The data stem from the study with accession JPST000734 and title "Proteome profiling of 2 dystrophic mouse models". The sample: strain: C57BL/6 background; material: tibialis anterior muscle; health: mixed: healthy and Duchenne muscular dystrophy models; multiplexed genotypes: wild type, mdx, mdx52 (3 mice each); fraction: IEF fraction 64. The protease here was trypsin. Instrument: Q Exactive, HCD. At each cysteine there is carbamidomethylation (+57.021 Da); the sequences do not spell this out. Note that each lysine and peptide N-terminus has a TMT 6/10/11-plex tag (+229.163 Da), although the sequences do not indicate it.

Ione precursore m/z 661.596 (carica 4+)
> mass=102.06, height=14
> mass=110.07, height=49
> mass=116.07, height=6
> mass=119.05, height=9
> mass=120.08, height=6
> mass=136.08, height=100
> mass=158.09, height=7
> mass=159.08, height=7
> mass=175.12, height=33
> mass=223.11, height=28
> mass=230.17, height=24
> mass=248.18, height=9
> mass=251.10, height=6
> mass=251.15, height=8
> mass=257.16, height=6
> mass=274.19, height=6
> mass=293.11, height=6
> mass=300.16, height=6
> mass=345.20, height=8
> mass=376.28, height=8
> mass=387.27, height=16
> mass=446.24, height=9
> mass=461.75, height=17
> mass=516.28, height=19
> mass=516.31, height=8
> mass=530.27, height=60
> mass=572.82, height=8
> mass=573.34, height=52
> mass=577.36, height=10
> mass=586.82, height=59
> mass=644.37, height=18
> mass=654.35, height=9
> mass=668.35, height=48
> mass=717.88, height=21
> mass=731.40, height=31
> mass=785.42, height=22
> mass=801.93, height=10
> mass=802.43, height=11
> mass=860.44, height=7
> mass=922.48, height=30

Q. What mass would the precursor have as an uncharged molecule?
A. Neutral mass = 4 × (m/z − 1.00728) = 2642.355 Da.

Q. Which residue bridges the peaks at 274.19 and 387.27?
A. The distance between the peaks is 113.08, which fits the residue mass of leucine or isoleucine (L/I), 113.08.

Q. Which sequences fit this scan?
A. DTPLEHHLYVVSYESAGEIVR, confident

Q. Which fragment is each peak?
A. 175.12 [y1]; 274.19 [y2]; 387.27 [y3]; 516.31 [y4]; 573.34 [y5]; 644.37 [y6]; 731.40 [y7]; 860.44 [y8]; 345.20 [b1]; 446.24 [b2]; 785.42 [b5]; 922.48 [b6]; 461.75 [b6^2]; 530.27 [b7^2]; 586.82 [b8^2]; 668.35 [b9^2]; 717.88 [b10^2]; 158.09 [y1-NH3]; 257.16 [y2-NH3]; 801.93 [b12-H2O^2]; 159.08 [SA internal]; 223.11 [SY-CO internal]; 251.10 [SY internal]; 251.15 [HL internal]; 293.11 [YE internal]; 300.16 [GEI internal]; 102.06 [immonium E]; 110.07 [immonium H]; 136.08 [immonium Y]; 230.17 [whole tag]; 802.43 [b12-H2O^2 iso1]

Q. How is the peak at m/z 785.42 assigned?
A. What appears at m/z 785.42 is b5, namely the first 5 residues (DTPLE), charge 1+.